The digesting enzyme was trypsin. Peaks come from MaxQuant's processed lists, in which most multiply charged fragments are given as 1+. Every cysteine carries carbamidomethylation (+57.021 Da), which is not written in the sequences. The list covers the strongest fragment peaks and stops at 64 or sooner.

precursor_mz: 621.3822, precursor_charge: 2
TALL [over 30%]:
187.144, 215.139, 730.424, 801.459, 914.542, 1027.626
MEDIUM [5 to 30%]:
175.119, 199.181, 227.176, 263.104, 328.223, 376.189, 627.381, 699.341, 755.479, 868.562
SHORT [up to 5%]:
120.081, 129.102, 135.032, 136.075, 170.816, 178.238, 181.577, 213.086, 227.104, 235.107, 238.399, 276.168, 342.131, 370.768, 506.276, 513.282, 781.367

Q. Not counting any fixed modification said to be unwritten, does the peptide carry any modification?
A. Negative.

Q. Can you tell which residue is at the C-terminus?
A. R, arginine.

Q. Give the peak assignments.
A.
914.542 → y8
801.459 → y7
215.139 → b2
1027.626 → y9
187.144 → a2
730.424 → y6
328.223 → b3
199.181 → internal-LI-CO
175.119 → y1
227.176 → internal-LI
276.168 → y2

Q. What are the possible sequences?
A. TLILANNLLTR, 0.99

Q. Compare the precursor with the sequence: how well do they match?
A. The error is -0.4 ppm, given a calculated m/z of 621.3824.